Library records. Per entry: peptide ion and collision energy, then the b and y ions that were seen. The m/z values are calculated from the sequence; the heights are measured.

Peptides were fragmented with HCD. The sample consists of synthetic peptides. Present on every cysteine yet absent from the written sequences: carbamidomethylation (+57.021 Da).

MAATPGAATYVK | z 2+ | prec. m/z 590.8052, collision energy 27
147.113; 28 y1+
203.085; 263 b2+
246.181; 10 y2+
274.122; 258 b3+
375.170; 174 b4+
403.724; 247 y8++
409.245; 22 y3+
454.248; 60 y9++
510.292; 27 y4+
581.329; 47 y5+
652.366; 13 y6+
709.388; 65 y7+
806.441; 1000 y8+
907.488; 131 y9+
978.525; 206 y10+
1034.498; 5 b11+
1049.563; 78 y11+

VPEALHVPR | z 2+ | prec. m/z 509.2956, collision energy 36
175.119; 306 y1+
197.128; 165 b2+
254.653; 124 y4++
272.172; 415 y2+
311.195; 31 y5++
326.171; 62 b3+
346.714; 74 y6++
371.240; 282 y3+
397.208; 33 b4+
411.235; 210 y7++
459.761; 1000 y8++
508.299; 629 y4+
621.383; 317 y5+
647.351; 118 b6+
692.420; 609 y6+
821.463; 669 y7+
918.516; 297 y8+

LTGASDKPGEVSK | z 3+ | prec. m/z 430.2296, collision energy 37
147.113; 245 y1+
215.139; 134 b2+
234.145; 471 y2+
308.669; 40 y6++
333.213; 160 y3+
337.179; 15 b7++
343.198; 7 b4+
372.716; 45 y7++
430.230; 40 b5+
462.256; 41 y4+
473.746; 99 y9++
509.264; 70 y10++
519.277; 132 y5+
537.775; 113 y11++
588.299; 46 y12++
616.330; 1000 y6+
744.425; 138 y7+
859.452; 77 y8+
946.484; 135 y9+
1017.521; 26 y10+
1074.543; 15 y11+

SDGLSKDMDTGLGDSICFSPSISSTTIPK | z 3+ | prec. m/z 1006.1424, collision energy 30
147.113; 196 y1+
203.066; 164 b2+
244.166; 1000 y2+
260.088; 334 b3+
357.250; 101 y3+
373.172; 138 b4+
515.793; 190 y10++
588.299; 89 b6+
639.288; 70 b13++
646.377; 144 y6+
696.801; 78 b14++
703.326; 173 b7+
733.409; 284 y7+
740.317; 105 b15++
769.400; 239 y14++
834.366; 122 b8+
933.525; 94 y9+
949.393; 210 b9+
950.409; 114 b18++
1030.578; 802 y10+
1050.441; 162 b10+
1107.462; 356 b11+
1117.610; 399 y11+
1220.546; 179 b12+
1264.678; 270 y12+
1277.568; 78 b13+
1392.595; 93 b14+
1424.709; 366 y13+
1479.627; 106 b15+
1592.711; 95 b16+

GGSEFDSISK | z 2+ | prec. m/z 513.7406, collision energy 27
115.050; 51 b2+
147.113; 97 y1+
202.082; 134 b3+
234.145; 229 y2+
331.125; 77 b4+
347.229; 36 y3+
434.261; 137 y4+
456.719; 174 y8++
478.193; 19 b5+
549.288; 339 y5+
696.356; 1000 y6+
825.399; 220 y7+
912.431; 93 y8+

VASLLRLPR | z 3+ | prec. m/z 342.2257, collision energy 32
171.113; 48 b2+
175.119; 179 y1+
271.182; 25 y4++
272.172; 112 y2+
327.724; 28 y5++
384.266; 51 y6++
385.256; 128 y3+
427.782; 493 y7++
463.301; 1000 y8++
654.441; 41 y5+

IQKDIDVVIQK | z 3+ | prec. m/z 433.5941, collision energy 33
147.113; 430 y1+
194.631; 22 y3++
242.150; 667 b2+
244.166; 59 y4++
275.171; 715 y2+
357.195; 163 b6++
370.245; 39 b3+
388.255; 1000 y3+
406.729; 31 b7++
456.263; 8 b8++
485.272; 296 b4+
487.324; 837 y4+
529.316; 132 y9++
576.835; 13 b10++
586.392; 263 y5+
593.346; 15 y10++
598.356; 104 b5+
701.419; 262 y6+
713.383; 280 b6+
812.451; 116 b7+
814.503; 79 y7+
911.520; 58 b8+
929.530; 157 y8+
1057.625; 13 y9+

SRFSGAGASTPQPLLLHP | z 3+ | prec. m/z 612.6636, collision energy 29
116.071; 72 y1+
253.130; 173 y2+
332.164; 29 b7++
345.221; 129 y6++
366.214; 32 y3+
367.683; 134 b8++
411.199; 34 b9++
457.777; 490 y8++
478.241; 102 b4+
479.298; 45 y4+
508.300; 88 y9++
592.382; 76 y5+
606.299; 125 b6+
663.321; 349 b7+
689.434; 1000 y6+
734.358; 541 b8+
821.390; 201 b9+
914.546; 660 y8+
922.438; 815 b10+
1147.549; 43 b12+

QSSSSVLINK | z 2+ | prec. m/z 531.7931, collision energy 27
147.113; 291 y1+
216.098; 246 b2+
261.156; 1000 y2+
303.130; 40 b3+
337.216; 13 y6++
374.240; 541 y3+
380.732; 43 y7++
390.162; 14 b4+
424.248; 69 y8++
487.324; 945 y4+
586.392; 443 y5+
673.424; 664 y6+
689.346; 38 b7+
760.456; 391 y7+
847.488; 730 y8+
934.520; 327 y9+

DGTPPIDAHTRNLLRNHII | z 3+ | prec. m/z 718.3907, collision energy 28
132.102; 8 y1+
173.056; 37 b2+
245.186; 12 y2+
274.103; 127 b3+
625.378; 16 y10++
693.907; 23 y11++
729.426; 136 y12++
786.940; 76 y13++
843.482; 84 y14++
892.008; 683 y15++
940.534; 1000 y16++
954.993; 31 b17++
991.058; 14 y17++

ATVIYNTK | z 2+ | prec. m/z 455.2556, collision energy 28
147.113; 557 y1+
173.092; 466 b2+
248.160; 282 y2+
272.160; 81 b3+
362.203; 278 y3+
525.267; 834 y4+
638.351; 1000 y5+
737.419; 874 y6+
763.398; 65 b7+
838.467; 86 y7+

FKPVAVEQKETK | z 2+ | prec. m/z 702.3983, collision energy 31
147.113; 28 y1+
248.160; 93 y2+
276.171; 291 b2+
373.223; 9 b3+
377.203; 23 y3+
466.756; 55 y8++
505.298; 40 y4+
516.290; 36 y9++
543.329; 10 b5+
564.817; 990 y10++
628.864; 75 y11++
633.357; 63 y5+
642.397; 9 b6+
762.399; 122 y6+
771.440; 8 b7+
861.468; 127 y7+
932.505; 338 y8+
1027.594; 5 b9+
1031.573; 88 y9+
1128.626; 1000 y10+
1156.636; 19 b10+
1257.684; 10 b11+